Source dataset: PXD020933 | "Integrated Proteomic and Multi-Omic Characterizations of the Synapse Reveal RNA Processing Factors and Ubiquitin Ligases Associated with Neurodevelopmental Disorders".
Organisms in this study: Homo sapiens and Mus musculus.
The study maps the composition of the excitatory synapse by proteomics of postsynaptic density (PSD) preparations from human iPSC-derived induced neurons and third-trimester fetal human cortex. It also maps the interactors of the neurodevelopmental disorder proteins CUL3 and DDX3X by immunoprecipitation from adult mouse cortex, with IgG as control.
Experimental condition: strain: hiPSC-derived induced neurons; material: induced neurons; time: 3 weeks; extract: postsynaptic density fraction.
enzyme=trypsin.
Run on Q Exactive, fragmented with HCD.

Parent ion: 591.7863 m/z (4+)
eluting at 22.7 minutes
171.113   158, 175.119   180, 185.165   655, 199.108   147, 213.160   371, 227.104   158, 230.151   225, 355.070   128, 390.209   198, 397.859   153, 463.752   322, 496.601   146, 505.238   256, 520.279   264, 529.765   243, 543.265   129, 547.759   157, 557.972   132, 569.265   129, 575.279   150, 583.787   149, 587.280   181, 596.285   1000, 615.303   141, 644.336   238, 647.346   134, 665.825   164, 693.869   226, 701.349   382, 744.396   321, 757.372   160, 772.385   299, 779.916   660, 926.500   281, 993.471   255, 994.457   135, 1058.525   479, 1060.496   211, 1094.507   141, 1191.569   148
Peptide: KAEAATEAC(+57.02)QLPTSSGDAGRESK
Match confidence: probable
Modified residues: carbamidomethylation on C9 | Molecular formula: C94H158N30O39S | Calculated monoisotopic mass: 2363.1023 Da | Error: +5.8 ppm | Share of listed intensity explained: 32% | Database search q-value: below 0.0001 | Observed mass: 2363.116 Da | Order taken from the database: K1-E7, C9-L11, S14-D17, A18-K23
Annotation:
397.859  y12^3
547.759  y11^2
587.280  b11^2
596.285  y12^2
647.346  y6
701.349  b7
744.396  a8
772.385  b8
993.471  y10
1094.507  y11
1191.569  y12